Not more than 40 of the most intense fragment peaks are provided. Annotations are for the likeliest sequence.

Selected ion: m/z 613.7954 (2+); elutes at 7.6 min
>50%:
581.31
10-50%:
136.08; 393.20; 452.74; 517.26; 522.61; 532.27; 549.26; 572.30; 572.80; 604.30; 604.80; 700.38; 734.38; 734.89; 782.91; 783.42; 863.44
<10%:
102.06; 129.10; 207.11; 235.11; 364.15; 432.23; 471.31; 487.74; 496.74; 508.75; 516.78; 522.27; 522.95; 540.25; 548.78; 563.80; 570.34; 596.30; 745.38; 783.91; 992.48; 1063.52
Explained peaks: y4 at 471.31, y7 +GGD at 700.38, y8 +Y at 863.44, y8^2 at 432.23, y9 +E at 992.48, y9^2 at 496.74, y10 +A at 1063.52, y10^2 at 532.27, b2 +YA at 235.11, b3 +E at 364.15, y9-18^2 at 487.74, a2 at 207.11, Imm-E at 102.06, Imm-Y at 136.08
Top hit: YAEYGGDKAPR (confidence 99%)
Modified residues: none | Formula: C54H79N15O18 | Precursor error: +2.8 ppm | Explained intensity: 23% | Bonds covered: 5 of 10 | Protein match: Fumarate reductase/succinate dehydrogenase flavoprotein domain protein (DEACI_3800, A0A8S0Y4W5) | Measured neutral mass: 1225.576 Da | Residues the ladder does not order: G5-D7, K8-R11

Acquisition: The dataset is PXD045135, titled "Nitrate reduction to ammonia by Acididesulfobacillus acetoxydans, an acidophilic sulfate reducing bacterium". Sample source (organism): Acididesulfobacillus acetoxydans. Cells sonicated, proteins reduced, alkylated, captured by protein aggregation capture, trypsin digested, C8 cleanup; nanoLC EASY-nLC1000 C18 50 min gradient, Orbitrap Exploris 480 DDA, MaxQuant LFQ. Recorded for this sample: strain: DSM 29876; material: cells; medium: anoxic basal medium with glycerol and yeast extract; time: mid-exponential phase; treatment: sulfate as electron acceptor (20 mM sulfate). Digestion of the proteins employed trypsin. Setup: Orbitrap Exploris 480, HCD.